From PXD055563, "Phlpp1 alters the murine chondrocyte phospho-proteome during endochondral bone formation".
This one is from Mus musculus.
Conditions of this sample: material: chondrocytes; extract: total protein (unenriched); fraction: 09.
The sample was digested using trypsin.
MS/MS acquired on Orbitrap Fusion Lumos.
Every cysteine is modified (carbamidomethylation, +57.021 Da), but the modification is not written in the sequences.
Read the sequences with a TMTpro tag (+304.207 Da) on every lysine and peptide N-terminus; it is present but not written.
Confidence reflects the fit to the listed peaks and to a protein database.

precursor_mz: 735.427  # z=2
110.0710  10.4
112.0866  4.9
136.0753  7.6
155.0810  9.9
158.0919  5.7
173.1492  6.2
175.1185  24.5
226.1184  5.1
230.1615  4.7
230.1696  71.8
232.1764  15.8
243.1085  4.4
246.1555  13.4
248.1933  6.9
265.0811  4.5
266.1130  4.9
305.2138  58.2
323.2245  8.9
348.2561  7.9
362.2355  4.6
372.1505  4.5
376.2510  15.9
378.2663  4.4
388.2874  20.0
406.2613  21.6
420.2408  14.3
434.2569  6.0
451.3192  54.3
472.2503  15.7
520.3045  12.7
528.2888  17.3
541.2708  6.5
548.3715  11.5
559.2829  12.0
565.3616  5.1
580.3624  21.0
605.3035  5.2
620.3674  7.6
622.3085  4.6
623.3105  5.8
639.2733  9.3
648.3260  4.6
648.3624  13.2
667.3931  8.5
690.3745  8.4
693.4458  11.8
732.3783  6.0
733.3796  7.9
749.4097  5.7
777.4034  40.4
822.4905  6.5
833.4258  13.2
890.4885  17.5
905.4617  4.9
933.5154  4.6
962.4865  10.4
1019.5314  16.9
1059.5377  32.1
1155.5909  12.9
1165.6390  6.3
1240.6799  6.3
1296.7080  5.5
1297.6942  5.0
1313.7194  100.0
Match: TNQELEK (confidence 99%)
PTMs: only the fixed ones
Molecular formula: C51[13C]14H110N12[15N]4O21
Share of listed intensity explained: 33%
Backbone bonds with an ion: 6 of 6
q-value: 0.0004
Protein: Rac GTPase-activating protein 1 (Racgap1, Q9WVM1)
Protein positions: 48-54
Species: Mus musculus
Ions assigned: y1 = 451.3192; y2 = 580.3624; y3 = 693.4458; y4 = 822.4905; b1 = 406.2613; b2 = 520.3045; b3 = 648.3624; b4 = 777.4034; b5 = 890.4885; b6 = 1019.5314; y5-NH3 = 933.5154; a1 = 378.2663; a3 = 620.3674; a4 = 749.4097; int NQE = 372.1505; tag ion = 305.2138